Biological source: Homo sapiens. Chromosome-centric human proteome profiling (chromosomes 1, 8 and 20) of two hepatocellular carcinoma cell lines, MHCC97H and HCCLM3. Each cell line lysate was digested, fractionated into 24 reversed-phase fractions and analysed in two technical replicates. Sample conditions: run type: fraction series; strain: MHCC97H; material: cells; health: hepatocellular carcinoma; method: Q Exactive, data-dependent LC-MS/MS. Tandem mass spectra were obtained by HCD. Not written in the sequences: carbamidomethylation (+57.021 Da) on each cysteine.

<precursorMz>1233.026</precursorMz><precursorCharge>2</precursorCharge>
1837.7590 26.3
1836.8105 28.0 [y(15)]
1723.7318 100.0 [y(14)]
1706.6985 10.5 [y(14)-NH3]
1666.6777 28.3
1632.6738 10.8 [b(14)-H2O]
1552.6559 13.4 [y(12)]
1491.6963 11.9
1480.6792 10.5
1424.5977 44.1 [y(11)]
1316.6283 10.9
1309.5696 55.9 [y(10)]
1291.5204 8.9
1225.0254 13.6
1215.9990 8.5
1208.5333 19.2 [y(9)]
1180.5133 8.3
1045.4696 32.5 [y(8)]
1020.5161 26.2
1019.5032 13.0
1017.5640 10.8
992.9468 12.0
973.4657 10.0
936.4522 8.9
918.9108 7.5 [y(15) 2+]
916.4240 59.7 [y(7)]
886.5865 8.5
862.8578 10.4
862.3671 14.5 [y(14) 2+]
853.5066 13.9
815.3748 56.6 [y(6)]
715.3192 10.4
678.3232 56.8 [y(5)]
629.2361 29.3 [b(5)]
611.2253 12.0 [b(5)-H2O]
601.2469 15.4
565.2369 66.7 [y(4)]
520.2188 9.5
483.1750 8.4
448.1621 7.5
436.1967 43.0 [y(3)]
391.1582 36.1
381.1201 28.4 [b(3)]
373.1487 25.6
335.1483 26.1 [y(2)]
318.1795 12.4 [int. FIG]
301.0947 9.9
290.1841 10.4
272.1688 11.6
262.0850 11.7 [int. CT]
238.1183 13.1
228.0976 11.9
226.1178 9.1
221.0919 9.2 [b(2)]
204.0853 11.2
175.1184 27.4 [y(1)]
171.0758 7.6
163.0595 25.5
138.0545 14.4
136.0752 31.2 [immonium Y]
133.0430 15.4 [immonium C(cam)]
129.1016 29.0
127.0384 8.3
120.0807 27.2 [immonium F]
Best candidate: YGCTFIGNQDTYETHLETCR (prob. 0.99)
Calculated mass: 2464.0424 Da
Explained intensity: 62%
Species: Homo sapiens
Order taken from the database: Y1-G2, T4-F5, G7-N8